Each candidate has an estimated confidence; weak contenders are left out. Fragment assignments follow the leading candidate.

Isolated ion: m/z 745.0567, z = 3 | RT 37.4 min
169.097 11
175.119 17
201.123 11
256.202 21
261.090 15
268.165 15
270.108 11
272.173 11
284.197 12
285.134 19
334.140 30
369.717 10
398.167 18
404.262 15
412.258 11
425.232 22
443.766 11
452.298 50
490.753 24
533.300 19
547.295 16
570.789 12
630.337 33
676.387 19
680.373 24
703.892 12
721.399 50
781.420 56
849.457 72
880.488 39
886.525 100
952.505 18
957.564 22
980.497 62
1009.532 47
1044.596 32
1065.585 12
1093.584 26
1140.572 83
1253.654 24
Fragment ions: 175.119 y1, 404.262 y3, 533.300 y4, 680.373 y5, 781.420 y6, 880.488 y7, 1009.532 y8, 1140.572 y9, 570.789 y9^2, 1253.654 y10, 452.298 b4, 721.399 b7, 849.457 b8, 425.232 b8^2, 980.497 b9, 490.753 b9^2, 1093.584 b10, 547.295 b10^2, 952.505 a9, 1065.585 a10, 201.123 int VT, 261.090 int ME, 270.108 int PGD, 398.167 int PGDQ
Candidates, best first:
1. RPVVPGDQMIMEVTFEKTR: firm, 99%
Bond coverage: 12 of 18
Precursor neutral mass: 2232.148 Da

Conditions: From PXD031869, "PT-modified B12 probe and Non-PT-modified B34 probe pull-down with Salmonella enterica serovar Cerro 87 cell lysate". Source species: Salmonella enterica subsp. enterica serovar Cerro. Digest: trypsin. Tandem mass spectra were obtained on Q Exactive.